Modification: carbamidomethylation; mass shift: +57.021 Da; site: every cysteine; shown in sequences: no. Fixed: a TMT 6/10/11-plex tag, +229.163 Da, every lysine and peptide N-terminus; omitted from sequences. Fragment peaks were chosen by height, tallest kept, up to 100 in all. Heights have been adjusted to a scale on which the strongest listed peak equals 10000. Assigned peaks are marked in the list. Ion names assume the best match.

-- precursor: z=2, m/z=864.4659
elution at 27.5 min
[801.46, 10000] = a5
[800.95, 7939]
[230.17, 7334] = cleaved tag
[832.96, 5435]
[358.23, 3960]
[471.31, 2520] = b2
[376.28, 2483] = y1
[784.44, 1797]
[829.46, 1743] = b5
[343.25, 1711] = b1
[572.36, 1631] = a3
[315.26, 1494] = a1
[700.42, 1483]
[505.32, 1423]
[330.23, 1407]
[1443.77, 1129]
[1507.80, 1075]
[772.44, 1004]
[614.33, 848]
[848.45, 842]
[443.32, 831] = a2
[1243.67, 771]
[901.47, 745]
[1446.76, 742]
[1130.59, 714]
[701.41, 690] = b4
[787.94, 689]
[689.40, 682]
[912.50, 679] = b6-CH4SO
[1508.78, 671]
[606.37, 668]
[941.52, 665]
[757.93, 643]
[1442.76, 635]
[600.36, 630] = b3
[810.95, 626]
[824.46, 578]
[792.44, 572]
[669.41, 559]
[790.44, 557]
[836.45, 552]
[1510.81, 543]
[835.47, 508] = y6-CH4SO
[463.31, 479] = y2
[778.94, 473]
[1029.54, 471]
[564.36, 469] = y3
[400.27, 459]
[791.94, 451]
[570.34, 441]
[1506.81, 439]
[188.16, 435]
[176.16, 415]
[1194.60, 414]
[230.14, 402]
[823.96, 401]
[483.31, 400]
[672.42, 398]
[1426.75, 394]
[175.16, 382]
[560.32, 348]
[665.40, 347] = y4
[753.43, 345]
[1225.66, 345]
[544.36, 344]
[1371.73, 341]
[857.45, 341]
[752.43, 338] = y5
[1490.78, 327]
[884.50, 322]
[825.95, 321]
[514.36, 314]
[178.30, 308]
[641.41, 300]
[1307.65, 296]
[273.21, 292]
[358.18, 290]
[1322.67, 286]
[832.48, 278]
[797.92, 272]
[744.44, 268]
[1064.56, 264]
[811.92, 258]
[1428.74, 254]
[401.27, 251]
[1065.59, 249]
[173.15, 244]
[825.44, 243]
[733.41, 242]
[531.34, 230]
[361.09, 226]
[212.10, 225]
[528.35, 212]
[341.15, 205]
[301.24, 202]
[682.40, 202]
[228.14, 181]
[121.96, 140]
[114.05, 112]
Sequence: LQETQM[Oxidation]STTSK (99%)
Chemical formula: C66[13C]8H128N16[15N]2O26S
Error: -0.3 ppm
Explained intensity: 38%
Bonds covered: 10 of 10
Precursor neutral mass: 1726.917 Da
Order taken from the database: none

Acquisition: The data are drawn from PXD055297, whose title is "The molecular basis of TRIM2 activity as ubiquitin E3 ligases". The study covers Homo sapiens and Mus musculus. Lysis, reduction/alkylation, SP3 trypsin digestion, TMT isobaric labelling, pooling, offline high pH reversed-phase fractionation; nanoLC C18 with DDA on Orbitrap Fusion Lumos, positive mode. Conditions of this sample: method: TMT isobaric labelling, high pH reversed-phase fractionation, nanoLC-MS/MS DDA; fraction: fraction 11. The proteins had been digested by trypsin. Fragmented using HCD.